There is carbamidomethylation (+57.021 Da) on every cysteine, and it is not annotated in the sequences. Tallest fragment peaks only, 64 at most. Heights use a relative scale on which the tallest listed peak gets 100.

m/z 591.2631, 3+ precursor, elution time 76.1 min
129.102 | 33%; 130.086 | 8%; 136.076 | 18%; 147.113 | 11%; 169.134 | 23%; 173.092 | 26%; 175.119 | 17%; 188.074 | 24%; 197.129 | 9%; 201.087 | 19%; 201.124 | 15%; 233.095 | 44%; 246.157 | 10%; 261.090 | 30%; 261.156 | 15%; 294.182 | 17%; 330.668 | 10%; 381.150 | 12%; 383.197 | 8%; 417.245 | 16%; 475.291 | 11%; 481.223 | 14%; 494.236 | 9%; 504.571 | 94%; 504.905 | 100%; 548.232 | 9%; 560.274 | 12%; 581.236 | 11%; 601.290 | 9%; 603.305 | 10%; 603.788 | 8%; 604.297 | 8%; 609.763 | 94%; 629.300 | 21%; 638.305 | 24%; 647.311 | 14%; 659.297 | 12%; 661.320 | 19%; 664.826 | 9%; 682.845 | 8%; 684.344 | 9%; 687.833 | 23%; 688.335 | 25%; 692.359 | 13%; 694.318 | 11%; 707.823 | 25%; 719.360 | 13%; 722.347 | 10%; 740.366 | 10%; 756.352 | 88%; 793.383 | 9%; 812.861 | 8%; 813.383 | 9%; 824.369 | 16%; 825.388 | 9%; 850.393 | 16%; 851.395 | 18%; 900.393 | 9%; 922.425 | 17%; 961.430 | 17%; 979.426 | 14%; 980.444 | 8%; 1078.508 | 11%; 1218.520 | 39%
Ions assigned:
  136.076 immonium Y
  175.119 y1
  233.095 a2
  261.090 b2
  294.182 internal PPV
  417.245 y3
  481.223 y7 2+
  504.571 y12 3+
  504.905 y12 3+ M+1
  609.763 y9 2+
  659.297 y10 2+
  661.320 y5
  707.823 y11 2+
  756.352 y12 2+
  961.430 y7
  1218.520 y9
Matches:
#1 MEPPVPCHYEDLER: very high
Monoisotopic mass: 1770.7705 Da; Error: -1.7 ppm; Backbone bonds with an ion: 8 of 13; From protein: Integrin alpha-L (ITGAL, P20701); Position in protein: 992-1005
Probably co-isolated: AEDQHLVEMEDTLNK [z=3] - y1 147.113, b2 201.087, y2 261.156, y4 475.291, b6 694.318, y6 719.360, b7 793.383, y7 850.393, b8 922.425, y9 1078.508

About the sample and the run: The specimen is from Homo sapiens. Sample conditions: material: peripheral blood mononuclear cell nuclear extract; treatment: none (nuclear proteome); extract: nuclear extract, FASP digest; method: label-free, SAX fractionation; fraction: SAX pH 4. Fragmentation type: HCD.